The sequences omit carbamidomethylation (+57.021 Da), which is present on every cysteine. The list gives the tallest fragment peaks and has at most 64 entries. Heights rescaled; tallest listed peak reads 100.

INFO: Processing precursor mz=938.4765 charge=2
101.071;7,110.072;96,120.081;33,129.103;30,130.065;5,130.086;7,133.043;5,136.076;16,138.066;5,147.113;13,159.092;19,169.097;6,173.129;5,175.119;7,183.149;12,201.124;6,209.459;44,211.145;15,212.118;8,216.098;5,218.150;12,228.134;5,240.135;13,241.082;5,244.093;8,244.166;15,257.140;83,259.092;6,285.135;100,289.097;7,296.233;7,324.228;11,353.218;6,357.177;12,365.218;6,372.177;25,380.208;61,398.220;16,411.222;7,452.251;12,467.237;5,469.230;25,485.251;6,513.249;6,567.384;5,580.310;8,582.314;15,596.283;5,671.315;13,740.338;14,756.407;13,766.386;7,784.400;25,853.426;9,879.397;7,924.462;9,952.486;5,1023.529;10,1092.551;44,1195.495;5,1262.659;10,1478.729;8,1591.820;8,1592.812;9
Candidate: HFLSEGLPAALCQSFAK - very high
PTMs: only the fixed ones; Calculated mass: 1874.9349 Da; Error: +1.9 ppm; Matched intensity: 74%; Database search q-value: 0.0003
Peak labels:
101.071;7 imm. Q,110.072;96 imm. H,120.081;33 imm. F,129.103;30 y1-H2O+,130.065;5 unassigned,130.086;7 y1-NH3+,133.043;5 imm. C(cam),136.076;16 unassigned,138.066;5 unassigned,147.113;13 y1+,159.092;19 unassigned,169.097;6 int PA,173.129;5 unassigned,175.119;7 unassigned,183.149;12 int LP-CO,201.124;6 y2-NH3+,209.459;44 unassigned,211.145;15 int LP,212.118;8 unassigned,216.098;5 int QS,218.150;12 y2+,228.134;5 unassigned,240.135;13 int PAA,241.082;5 unassigned,244.093;8 unassigned,244.166;15 unassigned,257.140;83 a2+,259.092;6 unassigned,285.135;100 b2+,289.097;7 int CQ,296.233;7 unassigned,324.228;11 unassigned,353.218;6 int LPAA,357.177;12 unassigned,365.218;6 y3+,372.177;25 unassigned,380.208;61 b3-H2O+,398.220;16 b3+,411.222;7 unassigned,452.251;12 y4+,467.237;5 b4-H2O+,469.230;25 unassigned,485.251;6 b4+,513.249;6 int PAALC,567.384;5 unassigned,580.310;8 y5+,582.314;15 unassigned,596.283;5 b5-H2O+,671.315;13 b6+,740.338;14 y6+,756.407;13 a7+,766.386;7 b7-H2O+,784.400;25 b7+,853.426;9 y7+,879.397;7 unassigned,924.462;9 y8+,952.486;5 b9+,1023.529;10 b10+,1092.551;44 y10+,1195.495;5 unassigned,1262.659;10 y12+,1478.729;8 y14+,1591.820;8 y15+,1592.812;9 y15+ isotope

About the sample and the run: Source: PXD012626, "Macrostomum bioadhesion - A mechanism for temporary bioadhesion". The sample was taken from Macrostomum lignano. Experimental condition: strain: DV1. Peptides were generated by digestion with trypsin. Fragmentation was carried out by HCD, with Q Exactive as the instrument.